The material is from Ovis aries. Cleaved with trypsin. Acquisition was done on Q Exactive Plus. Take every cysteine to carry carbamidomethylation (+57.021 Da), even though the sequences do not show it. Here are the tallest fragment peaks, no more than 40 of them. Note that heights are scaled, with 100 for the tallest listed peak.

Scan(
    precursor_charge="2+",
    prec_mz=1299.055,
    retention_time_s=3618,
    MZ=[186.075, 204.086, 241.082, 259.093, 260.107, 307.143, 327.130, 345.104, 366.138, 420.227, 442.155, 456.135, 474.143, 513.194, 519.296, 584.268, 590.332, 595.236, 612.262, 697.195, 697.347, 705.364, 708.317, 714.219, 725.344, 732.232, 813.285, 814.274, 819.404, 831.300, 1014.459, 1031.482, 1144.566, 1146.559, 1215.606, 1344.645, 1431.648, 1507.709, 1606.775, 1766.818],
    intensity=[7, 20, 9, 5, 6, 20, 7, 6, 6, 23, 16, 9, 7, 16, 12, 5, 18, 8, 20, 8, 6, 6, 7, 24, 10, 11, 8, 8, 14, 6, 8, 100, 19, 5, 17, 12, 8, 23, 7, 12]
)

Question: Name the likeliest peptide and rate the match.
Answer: EEEDNDVCVYEALPDNDAVLCK
Reliability: 99%

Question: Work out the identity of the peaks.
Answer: {"1031.482": "y9", "714.219": "b6-H2O", "420.227": "y3", "1507.709": "y13", "307.143": "y2", "612.262": "int(PDNDAV)", "1144.566": "y10", "590.332": "y5", "1215.606": "y11", "442.155": "int(PDND)", "513.194": "int(PDNDA)", "819.404": "y7", "1766.818": "y15", "1344.645": "y12", "519.296": "y4", "732.232": "b6", "241.082": "b2-H2O", "1014.459": "y9-NH3", "814.274": "b7-NH3", "813.285": "b7-H2O", "474.143": "int(EDND)", "327.130": "int(PDN)", "1606.775": "y14", "831.300": "b7", "705.364": "y6", "260.107": "int(VC)", "345.104": "int(DND)", "259.093": "b2"}

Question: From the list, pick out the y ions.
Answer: y2, y3, y4, y5, y6, y7, y9, y10, y11, y12, y13, y14 and y15.

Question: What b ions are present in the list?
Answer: b2, b6 and b7.